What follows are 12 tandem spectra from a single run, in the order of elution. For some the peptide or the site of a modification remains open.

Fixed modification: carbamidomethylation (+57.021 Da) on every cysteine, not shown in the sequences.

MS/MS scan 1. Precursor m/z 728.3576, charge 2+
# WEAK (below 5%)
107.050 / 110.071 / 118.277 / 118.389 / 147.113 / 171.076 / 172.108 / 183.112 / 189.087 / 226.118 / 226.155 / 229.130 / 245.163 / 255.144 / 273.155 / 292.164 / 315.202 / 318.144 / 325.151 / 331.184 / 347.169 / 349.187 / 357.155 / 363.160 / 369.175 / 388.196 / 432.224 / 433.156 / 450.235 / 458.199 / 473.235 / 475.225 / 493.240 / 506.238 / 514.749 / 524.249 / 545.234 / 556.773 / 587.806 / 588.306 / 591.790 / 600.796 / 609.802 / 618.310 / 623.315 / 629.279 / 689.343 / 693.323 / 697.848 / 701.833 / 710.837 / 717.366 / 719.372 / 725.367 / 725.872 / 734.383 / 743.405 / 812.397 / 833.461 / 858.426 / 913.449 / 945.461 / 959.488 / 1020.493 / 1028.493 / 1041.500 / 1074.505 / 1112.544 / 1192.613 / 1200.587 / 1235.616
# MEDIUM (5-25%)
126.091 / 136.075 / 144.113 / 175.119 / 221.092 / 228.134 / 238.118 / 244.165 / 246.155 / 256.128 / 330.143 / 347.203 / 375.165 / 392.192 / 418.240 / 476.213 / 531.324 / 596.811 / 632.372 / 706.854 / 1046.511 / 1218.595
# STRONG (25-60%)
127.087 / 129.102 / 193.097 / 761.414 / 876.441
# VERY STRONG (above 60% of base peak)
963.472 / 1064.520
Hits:
- GYK(carb)TSDETLATAR [90%]
Ion assignments: imm Y at 136.075; int TS-H2O at 171.076; y1 at 175.119; int TS at 189.087; a2 at 193.097; b2 at 221.092; y2-NH3 at 229.130; y2 at 246.155; int K(carb)T-H2O at 255.144; int K(carb)T at 273.155; y3 at 347.203; b3-NH3 at 375.165; b3 at 392.192; y4 at 418.240; int TSDE at 433.156; y9-H2O++ at 473.235; b4-H2O at 475.225; b4-NH3 at 476.213; b4 at 493.240; y10-NH3++ at 524.249; y5 at 531.324; y11-NH3++ at 609.802; y11++ at 618.310; y6 at 632.372; y7-H2O at 743.405; y7 at 761.414; y8-H2O at 858.426; y8 at 876.441; y9-H2O at 945.461; y9 at 963.472; y10-H2O at 1046.511; y10 at 1064.520; y11-NH3 at 1218.595; y11 at 1235.616

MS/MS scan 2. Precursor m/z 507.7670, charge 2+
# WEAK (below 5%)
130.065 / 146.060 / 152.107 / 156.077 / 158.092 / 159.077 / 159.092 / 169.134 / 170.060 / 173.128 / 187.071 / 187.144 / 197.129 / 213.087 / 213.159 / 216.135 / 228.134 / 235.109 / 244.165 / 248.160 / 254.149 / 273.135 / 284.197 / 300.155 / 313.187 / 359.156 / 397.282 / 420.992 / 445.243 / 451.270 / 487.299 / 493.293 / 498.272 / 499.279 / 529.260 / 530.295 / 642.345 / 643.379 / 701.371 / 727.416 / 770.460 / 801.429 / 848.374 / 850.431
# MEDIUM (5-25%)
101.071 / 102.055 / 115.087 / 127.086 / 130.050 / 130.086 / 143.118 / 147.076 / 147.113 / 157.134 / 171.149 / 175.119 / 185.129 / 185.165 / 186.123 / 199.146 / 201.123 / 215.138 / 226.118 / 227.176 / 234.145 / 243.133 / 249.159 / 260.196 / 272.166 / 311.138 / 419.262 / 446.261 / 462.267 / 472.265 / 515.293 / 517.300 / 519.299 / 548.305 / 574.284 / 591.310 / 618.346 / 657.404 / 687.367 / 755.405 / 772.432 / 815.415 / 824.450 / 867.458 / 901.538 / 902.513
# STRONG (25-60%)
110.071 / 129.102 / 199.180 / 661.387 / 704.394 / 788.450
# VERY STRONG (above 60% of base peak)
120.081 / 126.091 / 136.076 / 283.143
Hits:
- FYLEGK(carb)SK [90%]
Ion assignments: imm E at 102.055; imm F at 120.081; y1-H2O at 129.102; y1-NH3 at 130.086; imm Y at 136.076; y1 at 147.113; y2-H2O at 216.135; y2 at 234.145; a2 at 283.143; int LEG at 300.155; b2 at 311.138; y4-NH3 at 445.243; y4 at 462.267; y5-NH3 at 574.284; y5 at 591.310; y6-NH3 at 687.367; y6 at 704.394; y7-NH3 at 850.431; y7 at 867.458

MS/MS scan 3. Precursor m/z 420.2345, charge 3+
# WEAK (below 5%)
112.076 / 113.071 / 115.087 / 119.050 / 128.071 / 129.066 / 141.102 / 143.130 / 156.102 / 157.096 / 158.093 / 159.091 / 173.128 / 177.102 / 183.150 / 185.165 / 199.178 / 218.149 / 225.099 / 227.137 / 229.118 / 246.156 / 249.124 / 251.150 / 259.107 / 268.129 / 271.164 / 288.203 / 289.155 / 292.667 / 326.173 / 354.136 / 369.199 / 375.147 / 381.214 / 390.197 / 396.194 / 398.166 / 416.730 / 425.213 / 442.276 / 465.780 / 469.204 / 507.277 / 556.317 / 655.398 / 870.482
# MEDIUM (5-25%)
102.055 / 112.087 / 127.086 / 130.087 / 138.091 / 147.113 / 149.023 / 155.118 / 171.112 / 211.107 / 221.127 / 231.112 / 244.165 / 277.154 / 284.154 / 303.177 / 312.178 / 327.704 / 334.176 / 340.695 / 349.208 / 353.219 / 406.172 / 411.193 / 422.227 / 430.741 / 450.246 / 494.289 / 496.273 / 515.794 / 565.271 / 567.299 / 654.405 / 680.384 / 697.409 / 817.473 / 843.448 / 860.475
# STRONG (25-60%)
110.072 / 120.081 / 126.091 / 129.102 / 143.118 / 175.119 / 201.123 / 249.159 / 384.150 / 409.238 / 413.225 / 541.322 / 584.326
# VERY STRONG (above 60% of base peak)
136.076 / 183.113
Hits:
- EVGLYLK(carb)THR [90%]
Ion assignments: a1 at 102.055; imm H at 110.072; imm R-NH3 at 112.087; int VG-CO at 129.102; imm Y at 136.076; int GL-CO at 143.118; int VG at 157.096; y1-NH3 at 158.093; int GL at 171.112; y1 at 175.119; a2 at 201.123; b2-H2O at 211.107; b2 at 229.118; int LY-CO at 249.159; b3-H2O at 268.129; int LY at 277.154; y4-NH3++ at 284.154; y4++ at 292.667; y2 at 312.178; int GLY at 334.176; y5-NH3++ at 340.695; y5++ at 349.208; b4-H2O at 381.214; y3-NH3 at 396.194; y3 at 413.225; y6-NH3++ at 422.227; y6++ at 430.741; y8-NH3++ at 507.277; y8++ at 515.794; y9-H2O++ at 556.317; y4-NH3 at 567.299; y4 at 584.326; y5-NH3 at 680.384; y5 at 697.409; y6-NH3 at 843.448; y6 at 860.475

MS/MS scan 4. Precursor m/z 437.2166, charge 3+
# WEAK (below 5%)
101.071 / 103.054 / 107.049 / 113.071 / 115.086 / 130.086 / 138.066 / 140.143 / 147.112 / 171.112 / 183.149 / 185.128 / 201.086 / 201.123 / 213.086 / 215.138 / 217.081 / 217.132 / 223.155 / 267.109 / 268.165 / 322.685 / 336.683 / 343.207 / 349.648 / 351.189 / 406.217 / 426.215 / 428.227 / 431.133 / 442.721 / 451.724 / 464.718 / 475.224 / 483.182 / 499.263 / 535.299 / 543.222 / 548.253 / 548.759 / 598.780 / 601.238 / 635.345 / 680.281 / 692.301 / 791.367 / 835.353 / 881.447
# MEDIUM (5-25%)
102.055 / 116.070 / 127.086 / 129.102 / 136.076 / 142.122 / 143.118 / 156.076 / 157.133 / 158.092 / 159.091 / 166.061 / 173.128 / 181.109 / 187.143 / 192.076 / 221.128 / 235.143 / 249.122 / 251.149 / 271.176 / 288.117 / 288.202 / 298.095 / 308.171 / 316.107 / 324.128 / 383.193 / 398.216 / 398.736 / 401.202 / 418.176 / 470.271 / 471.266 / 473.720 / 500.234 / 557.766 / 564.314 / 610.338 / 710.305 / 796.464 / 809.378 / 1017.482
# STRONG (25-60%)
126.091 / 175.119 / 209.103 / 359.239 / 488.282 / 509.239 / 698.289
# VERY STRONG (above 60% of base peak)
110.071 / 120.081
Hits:
- ITFLHPK(ac)DCH [98%]
Ion assignments: imm H at 110.071; imm F at 120.081; imm K(ac)-NH3 at 126.091; y1-H2O at 138.066; imm K(ac) at 143.118; y1 at 156.076; a2 at 187.143; b2 at 215.138; y2-H2O at 298.095; y2 at 316.107; y5++ at 349.648; int PK(ac)D at 383.193; int FLH at 398.216; y6++ at 418.176; y3 at 431.133; int TFLH at 499.263; int PK(ac)DC at 543.222; y8++ at 548.253; y8++ M+1 at 548.759; y9++ at 598.780; y4 at 601.238; y5-H2O at 680.281; y5 at 698.289; y6 at 835.353

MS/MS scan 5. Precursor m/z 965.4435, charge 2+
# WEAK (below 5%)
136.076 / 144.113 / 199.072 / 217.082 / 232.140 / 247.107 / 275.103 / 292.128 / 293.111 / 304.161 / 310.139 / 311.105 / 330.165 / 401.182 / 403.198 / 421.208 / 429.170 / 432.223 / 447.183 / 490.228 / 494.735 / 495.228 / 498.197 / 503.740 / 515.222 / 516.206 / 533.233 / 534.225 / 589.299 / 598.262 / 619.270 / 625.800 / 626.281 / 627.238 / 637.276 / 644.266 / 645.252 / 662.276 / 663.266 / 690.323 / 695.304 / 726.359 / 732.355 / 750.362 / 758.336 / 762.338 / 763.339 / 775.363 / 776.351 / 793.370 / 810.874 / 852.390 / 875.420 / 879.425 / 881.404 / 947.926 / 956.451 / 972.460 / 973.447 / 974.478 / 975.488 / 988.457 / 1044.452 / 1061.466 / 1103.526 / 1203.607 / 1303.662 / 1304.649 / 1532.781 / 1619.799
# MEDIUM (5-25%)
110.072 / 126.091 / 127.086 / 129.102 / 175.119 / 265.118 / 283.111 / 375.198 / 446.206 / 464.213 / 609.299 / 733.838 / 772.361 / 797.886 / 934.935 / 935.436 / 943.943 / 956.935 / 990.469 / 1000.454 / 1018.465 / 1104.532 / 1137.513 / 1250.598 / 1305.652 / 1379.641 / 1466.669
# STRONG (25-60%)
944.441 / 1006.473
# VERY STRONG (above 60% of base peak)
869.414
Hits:
- EYK(carb)SELMHPYYAAER [90%]
Ion assignments: imm H at 110.072; imm Y at 136.076; y1 at 175.119; int SE-H2O at 199.072; int SE at 217.082; a2 at 265.118; b2-H2O at 275.103; b2 at 293.111; y2 at 304.161; int SEL at 330.165; y3 at 375.198; b3-H2O at 446.206; b3-NH3 at 447.183; b3 at 464.213; y8-H2O++ at 494.735; y8-NH3++ at 495.228; y8++ at 503.740; b4-H2O at 533.233; y5 at 609.299; y10++ at 625.800; b5-H2O at 662.276; b5-NH3 at 663.266; y11++ at 690.323; int PYYAAE at 695.304; y12++ at 733.838; y6 at 772.361; b6-H2O at 775.363; b6-NH3 at 776.351; b6 at 793.370; y13-NH3++ at 810.874; y7-NH3 at 852.390; y7 at 869.414; prec-NH3++ at 956.935; y8-H2O at 988.457; y8 at 1006.473; b8-NH3 at 1044.452; b8 at 1061.466; y9 at 1137.513; y10 at 1250.598; y11 at 1379.641; y12 at 1466.669

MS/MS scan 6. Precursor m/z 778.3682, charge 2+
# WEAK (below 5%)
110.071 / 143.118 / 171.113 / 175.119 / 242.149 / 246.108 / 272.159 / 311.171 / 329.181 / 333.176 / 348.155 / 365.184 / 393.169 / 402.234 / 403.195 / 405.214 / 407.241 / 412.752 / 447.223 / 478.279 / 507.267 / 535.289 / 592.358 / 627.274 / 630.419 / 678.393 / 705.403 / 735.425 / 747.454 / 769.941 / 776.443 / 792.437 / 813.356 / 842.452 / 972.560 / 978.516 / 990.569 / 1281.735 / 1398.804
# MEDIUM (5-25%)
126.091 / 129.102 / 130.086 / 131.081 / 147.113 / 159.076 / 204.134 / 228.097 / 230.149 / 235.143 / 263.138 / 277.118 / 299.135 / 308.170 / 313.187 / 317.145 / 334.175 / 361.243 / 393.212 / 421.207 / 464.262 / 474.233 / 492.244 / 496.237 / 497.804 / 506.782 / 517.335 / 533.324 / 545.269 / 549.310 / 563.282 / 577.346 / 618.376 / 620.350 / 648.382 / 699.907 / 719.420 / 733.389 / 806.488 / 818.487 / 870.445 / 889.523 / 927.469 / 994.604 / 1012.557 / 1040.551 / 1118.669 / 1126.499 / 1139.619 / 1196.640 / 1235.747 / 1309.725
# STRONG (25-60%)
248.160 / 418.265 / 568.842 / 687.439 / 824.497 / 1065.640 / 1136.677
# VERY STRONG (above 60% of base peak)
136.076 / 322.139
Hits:
- TGSAIGQQWMYEGK [90%]
Ion assignments: y1-H2O at 129.102; y1-NH3 at 130.086; a2 at 131.081; imm Y at 136.076; y1 at 147.113; b2 at 159.076; y2 at 204.134; b3-H2O at 228.097; b3 at 246.108; b4-H2O at 299.135; b4 at 317.145; y3 at 333.176; y4 at 496.237; y5 at 627.274; y6 at 813.356; y9 at 1126.499

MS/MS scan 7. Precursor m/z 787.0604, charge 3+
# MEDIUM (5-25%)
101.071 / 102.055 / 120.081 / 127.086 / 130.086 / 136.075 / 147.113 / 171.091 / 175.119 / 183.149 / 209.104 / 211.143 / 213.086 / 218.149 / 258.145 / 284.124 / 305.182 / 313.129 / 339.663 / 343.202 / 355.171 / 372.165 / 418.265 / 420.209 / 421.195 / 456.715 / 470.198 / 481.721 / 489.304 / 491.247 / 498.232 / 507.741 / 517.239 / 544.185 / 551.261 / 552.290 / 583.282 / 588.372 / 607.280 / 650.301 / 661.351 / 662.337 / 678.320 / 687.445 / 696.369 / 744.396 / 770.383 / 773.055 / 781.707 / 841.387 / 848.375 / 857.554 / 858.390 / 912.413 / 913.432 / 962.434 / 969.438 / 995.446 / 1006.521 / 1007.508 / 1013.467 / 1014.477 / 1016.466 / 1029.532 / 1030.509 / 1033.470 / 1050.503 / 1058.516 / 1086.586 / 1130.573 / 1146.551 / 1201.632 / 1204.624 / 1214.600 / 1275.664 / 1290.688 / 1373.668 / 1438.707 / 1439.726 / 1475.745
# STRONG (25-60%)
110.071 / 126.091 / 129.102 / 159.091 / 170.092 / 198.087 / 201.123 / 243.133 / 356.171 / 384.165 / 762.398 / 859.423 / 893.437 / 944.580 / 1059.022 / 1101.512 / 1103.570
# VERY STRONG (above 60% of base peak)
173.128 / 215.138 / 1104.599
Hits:
- LEPDASVHAYATPLMTK(ac)ADGTK isolated at M+1 [99%]
Ion assignments: imm E at 102.055; imm H at 110.071; imm K(ac)-NH3 at 126.091; y1-H2O at 129.102; y1-NH3 at 130.086; imm Y at 136.075; y1 at 147.113; a2 at 215.138; b2 at 243.133; int ASV at 258.145; int PDA at 284.124; y3 at 305.182; int HAY at 372.165; y4 at 420.209; y5 at 491.247; y10++ at 552.290; int PDASVH at 607.280; y6 at 661.351; y7-H2O at 744.396; y7 at 762.398; y8 at 893.437; y9 at 1006.521; y20++ at 1058.516; y20++ M+1 at 1059.022; y10 at 1103.570; y11 at 1204.624; y12 at 1275.664; y13 at 1438.707

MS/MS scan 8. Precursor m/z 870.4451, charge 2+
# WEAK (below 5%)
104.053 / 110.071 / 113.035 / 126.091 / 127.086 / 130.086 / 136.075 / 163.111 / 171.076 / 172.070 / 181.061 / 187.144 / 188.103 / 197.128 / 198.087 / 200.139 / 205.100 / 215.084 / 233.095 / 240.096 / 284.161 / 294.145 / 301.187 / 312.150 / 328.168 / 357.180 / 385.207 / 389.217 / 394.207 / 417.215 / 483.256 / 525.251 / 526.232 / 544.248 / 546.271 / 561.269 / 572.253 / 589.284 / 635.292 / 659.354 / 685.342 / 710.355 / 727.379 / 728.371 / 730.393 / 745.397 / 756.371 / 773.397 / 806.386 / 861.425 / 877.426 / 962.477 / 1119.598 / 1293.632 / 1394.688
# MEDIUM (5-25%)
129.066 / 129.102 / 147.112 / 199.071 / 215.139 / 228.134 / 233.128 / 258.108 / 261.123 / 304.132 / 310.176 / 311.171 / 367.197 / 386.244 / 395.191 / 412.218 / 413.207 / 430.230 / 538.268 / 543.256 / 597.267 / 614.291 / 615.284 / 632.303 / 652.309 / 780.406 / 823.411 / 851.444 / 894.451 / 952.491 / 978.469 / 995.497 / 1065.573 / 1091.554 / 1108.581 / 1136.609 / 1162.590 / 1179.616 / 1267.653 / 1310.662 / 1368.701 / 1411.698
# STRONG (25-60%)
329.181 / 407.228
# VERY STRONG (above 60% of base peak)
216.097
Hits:
- TNLTMALTAK(carb)NMPYK [85%]
- another sequence or form [15%]
Ion assignments: imm M at 104.053; y1-H2O at 129.102; y1-NH3 at 130.086; imm Y at 136.075; y1 at 147.112; int LT-CO at 187.144; a2 at 188.103; int LT-H2O at 197.128; b2-H2O at 198.087; b2-NH3 at 199.071; int NL-CO at 200.139; int TM-CO at 205.100; int TM-H2O at 215.084; int LT at 215.139; b2 at 216.097; int NL at 228.134; int TM at 233.095; int PY-CO at 233.128; int PY at 261.123; a3 at 301.187; int TMA at 304.132; y2 at 310.176; b3-H2O at 311.171; b3 at 329.181; y3-H2O at 389.217; y3 at 407.228; b4-H2O at 412.218; b4-NH3 at 413.207; int LTMA at 417.215; b4 at 430.230; y4 at 538.268; b5-H2O at 543.256; b5 at 561.269; b6-H2O at 614.291; b6-NH3 at 615.284; b6 at 632.303; y5 at 652.309; b7-H2O at 727.379; b7 at 745.397; y6-NH3 at 806.386; y6 at 823.411; y7-NH3 at 877.426; y7 at 894.451; y8-NH3 at 978.469; y8 at 995.497; y9-NH3 at 1091.554; y9 at 1108.581; y10-NH3 at 1162.590; y10 at 1179.616; y11-NH3 at 1293.632; y11 at 1310.662; y12-NH3 at 1394.688; y12 at 1411.698

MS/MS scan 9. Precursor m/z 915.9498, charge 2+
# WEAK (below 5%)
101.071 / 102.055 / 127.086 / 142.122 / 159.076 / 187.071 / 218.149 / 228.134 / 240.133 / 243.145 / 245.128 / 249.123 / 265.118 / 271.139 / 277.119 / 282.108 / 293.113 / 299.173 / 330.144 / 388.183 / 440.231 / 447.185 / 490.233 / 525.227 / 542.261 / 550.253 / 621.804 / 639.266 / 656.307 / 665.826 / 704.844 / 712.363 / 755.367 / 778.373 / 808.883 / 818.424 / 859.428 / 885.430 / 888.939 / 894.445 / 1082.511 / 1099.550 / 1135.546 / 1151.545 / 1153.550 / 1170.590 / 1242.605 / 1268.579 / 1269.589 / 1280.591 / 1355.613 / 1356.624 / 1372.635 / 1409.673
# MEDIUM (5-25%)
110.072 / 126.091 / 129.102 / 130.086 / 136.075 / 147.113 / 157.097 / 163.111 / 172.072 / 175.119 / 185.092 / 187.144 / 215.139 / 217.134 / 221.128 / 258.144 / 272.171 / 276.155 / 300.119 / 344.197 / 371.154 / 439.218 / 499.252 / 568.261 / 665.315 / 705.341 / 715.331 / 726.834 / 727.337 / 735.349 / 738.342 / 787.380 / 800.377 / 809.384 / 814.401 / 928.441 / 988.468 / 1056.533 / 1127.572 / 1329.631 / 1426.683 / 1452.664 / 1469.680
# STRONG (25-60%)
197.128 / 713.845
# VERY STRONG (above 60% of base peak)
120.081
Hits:
- ITFPSDAK(carb)NVFEYEK [35%]
- (carb)-ITFPSDAKNVFEYEK [5%]
- another sequence or form [60%]
Ion assignments (best match): imm E at 102.055; imm F at 120.081; y1-H2O at 129.102; y1-NH3 at 130.086; imm Y at 136.075; y1 at 147.113; int PS-CO at 157.097; int DA-CO at 159.076; int PS at 185.092; int DA at 187.071; a2 at 187.144; b2-H2O at 197.128; b2 at 215.139; int FP-CO at 217.134; int TF-CO at 221.128; int AK(carb) at 243.145; int FP at 245.128; int TF at 249.123; y2-H2O at 258.144; int EY-CO at 265.118; y2 at 276.155; int FE at 277.119; int PSD-H2O at 282.108; int EY at 293.113; int PSD at 300.119; b3-H2O at 344.197; int PSDA at 371.154; y3 at 439.218; int FPSD at 447.185; y4-H2O at 550.253; y4 at 568.261; y5 at 715.331; y12-NH3++ at 726.834; y12-NH3++ M+1 at 727.337; y12++ at 735.349; b13++ at 778.373; y13-NH3++ at 800.377; y13++ at 808.883; y13++ M+1 at 809.384; y6 at 814.401; y7 at 928.441; y8-NH3 at 1082.511; y8 at 1099.550; y9-NH3 at 1153.550; y10-NH3 at 1268.579; y10-NH3 M+1 at 1269.589; y11-NH3 at 1355.613; y11-NH3 M+1 at 1356.624; y11 at 1372.635; y12-NH3 at 1452.664; y12 at 1469.680

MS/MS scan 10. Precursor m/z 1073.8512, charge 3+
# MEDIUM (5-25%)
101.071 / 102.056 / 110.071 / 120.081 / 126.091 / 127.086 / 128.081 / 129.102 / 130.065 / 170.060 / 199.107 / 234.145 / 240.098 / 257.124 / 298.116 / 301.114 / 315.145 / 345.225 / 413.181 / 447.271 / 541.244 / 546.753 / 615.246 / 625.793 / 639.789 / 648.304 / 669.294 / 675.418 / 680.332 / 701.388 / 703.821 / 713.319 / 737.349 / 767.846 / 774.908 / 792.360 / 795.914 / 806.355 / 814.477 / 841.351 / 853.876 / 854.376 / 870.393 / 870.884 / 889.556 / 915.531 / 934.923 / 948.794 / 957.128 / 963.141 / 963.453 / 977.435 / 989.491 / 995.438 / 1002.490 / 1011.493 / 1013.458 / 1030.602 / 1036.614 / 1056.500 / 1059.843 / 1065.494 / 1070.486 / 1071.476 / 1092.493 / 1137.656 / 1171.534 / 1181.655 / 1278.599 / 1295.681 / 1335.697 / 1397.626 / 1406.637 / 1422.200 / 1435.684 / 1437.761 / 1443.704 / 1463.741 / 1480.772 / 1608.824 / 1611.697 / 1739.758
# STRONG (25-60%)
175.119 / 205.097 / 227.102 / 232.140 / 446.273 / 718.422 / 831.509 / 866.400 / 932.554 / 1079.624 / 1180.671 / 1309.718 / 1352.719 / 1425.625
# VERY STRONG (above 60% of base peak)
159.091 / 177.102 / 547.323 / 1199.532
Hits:
- GFEPPAREEGEPEWQQGDTFTLK(carb)TTLGR [90%]
Ion assignments: imm Q at 101.071; imm E at 102.056; imm F at 120.081; imm W at 159.091; y1 at 175.119; a2 at 177.102; int EP-CO at 199.107; b2 at 205.097; int EP at 227.102; y2 at 232.140; int QQ at 257.124; int QGD at 301.114; int WQ at 315.145; y3 at 345.225; b4-H2O at 413.181; y4 at 446.273; int PEWQ at 541.244; y5 at 547.323; b12-H2O++ at 639.789; int PPAREE at 680.332; y6-NH3 at 701.388; b13++ at 713.319; y6 at 718.422; y14-H2O++ at 795.914; b14++ at 806.355; y7-NH3 at 814.477; y7 at 831.509; b15++ at 870.393; y8-NH3 at 915.531; y8 at 932.554; y17-NH3++ at 1002.490; b9 at 1013.458; b10 at 1070.486; y9 at 1079.624; a11 at 1171.534; y10 at 1180.671; b11 at 1199.532; y11 at 1295.681; y12-NH3 at 1335.697; y12 at 1352.719; a13 at 1397.626; b13 at 1425.625; y25++ at 1443.704; y13-NH3 at 1463.741; y13 at 1480.772; y14 at 1608.824; b14 at 1611.697; b15 at 1739.758

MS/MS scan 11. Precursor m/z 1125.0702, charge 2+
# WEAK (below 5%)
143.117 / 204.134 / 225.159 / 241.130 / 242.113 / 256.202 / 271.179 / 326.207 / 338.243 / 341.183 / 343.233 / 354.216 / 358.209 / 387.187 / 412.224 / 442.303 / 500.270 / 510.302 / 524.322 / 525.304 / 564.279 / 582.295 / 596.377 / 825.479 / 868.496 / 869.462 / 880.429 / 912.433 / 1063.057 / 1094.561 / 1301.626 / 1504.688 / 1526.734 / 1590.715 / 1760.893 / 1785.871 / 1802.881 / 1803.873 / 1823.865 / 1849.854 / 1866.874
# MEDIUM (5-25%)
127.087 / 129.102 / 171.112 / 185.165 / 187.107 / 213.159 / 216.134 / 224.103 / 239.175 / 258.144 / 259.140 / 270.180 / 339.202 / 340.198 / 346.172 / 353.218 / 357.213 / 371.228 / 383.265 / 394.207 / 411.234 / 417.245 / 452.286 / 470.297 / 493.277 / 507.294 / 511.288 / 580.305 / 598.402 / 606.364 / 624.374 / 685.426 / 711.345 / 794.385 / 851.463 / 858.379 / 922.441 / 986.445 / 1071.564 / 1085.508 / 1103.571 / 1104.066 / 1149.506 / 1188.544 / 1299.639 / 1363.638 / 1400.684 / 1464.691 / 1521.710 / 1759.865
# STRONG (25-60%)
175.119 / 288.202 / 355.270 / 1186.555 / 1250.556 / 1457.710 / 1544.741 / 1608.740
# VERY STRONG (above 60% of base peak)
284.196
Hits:
- IGLVSK(ac)SGTLTYQM(ox)MYELR isolated at M+1 [95%]
Ion assignments: a2 at 143.117; b2 at 171.112; y1 at 175.119; int LV-CO at 185.165; int VS at 187.107; int LV at 213.159; a3 at 256.202; int SK(ac) at 258.144; int GLV at 270.180; y2-NH3 at 271.179; b3 at 284.196; y2 at 288.202; int VSK(ac)-H2O at 339.202; a4 at 355.270; int VSK(ac) at 357.213; b4 at 383.265; y3 at 417.245; a5 at 442.303; b5-H2O at 452.286; b5 at 470.297; y4 at 580.305; y5 at 711.345; y6-CH4SO at 794.385; y6 at 858.379; y7-CH4SO at 922.441; y7 at 986.445; y8-CH4SO at 1085.508; y8 at 1149.506; y9-CH4SO at 1186.555; y9 at 1250.556; y10-CH4SO at 1299.639; y10 at 1363.638; y11-CH4SO at 1400.684; y12-CH4SO at 1457.710; y11 at 1464.691; y12-NH3 at 1504.688; y12 at 1521.710; y13-CH4SO at 1544.741; y13-H2O at 1590.715; y13 at 1608.740

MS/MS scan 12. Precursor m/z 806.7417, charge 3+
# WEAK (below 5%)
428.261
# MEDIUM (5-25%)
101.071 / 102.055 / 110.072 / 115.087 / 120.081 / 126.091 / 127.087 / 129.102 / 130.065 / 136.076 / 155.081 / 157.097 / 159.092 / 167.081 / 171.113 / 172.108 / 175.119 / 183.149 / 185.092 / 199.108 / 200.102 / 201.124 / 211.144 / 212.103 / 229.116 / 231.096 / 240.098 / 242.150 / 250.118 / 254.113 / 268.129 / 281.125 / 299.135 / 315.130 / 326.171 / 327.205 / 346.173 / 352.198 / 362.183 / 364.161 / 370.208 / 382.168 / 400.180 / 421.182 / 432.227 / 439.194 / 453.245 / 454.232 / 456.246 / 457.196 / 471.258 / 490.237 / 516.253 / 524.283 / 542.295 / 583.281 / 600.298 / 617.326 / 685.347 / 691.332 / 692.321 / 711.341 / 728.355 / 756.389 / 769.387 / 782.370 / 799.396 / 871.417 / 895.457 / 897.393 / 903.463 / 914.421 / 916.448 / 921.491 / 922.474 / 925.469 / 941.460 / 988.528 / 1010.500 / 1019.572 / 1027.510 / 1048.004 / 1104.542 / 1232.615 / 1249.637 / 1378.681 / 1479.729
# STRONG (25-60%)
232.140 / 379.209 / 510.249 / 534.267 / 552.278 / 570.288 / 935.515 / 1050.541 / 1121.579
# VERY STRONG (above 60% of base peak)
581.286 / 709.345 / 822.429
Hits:
- GGPSTGLPTK(ac)TEQADLLQAMFGR isolated at M+1 [99%]
Ion assignments: imm Q at 101.071; imm E at 102.055; imm F at 120.081; imm K(ac)-NH3 at 126.091; int GP-CO at 127.087; int GP at 155.081; int PS-CO at 157.097; int PS-H2O at 167.081; int GL at 171.113; int QA-CO at 172.108; y1 at 175.119; int LP-CO at 183.149; int PS at 185.092; int PT at 199.108; int QA at 200.102; int DL-CO at 201.124; int LP at 211.144; b3 at 212.103; int DL at 229.116; int TE at 231.096; y2 at 232.140; int LQ at 242.150; b4-H2O at 281.125; b4 at 299.135; int QAD at 315.130; y3-NH3 at 362.183; y3 at 379.209; b5-H2O at 382.168; b5 at 400.180; b6-H2O at 439.194; int PSTGL at 456.246; y4 at 510.249; a7 at 542.295; b7-H2O at 552.278; b7 at 570.288; y5 at 581.286; y6-NH3 at 692.321; y6 at 709.345; y7 at 822.429; y8 at 935.515; y9 at 1050.541; y10-NH3 at 1104.542; y10 at 1121.579; y11-NH3 at 1232.615; y11 at 1249.637; y12 at 1378.681; y13 at 1479.729

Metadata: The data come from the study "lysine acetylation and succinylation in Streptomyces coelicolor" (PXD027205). The sample is from Streptomyces coelicolor. Recorded for this sample: strain: M145; material: mycelium cells; medium: TSB with 50 mM glucose; time: log phase, 2 days. Digest: trypsin. Fragmentation by HCD; spectra measured on Q Exactive HF-X.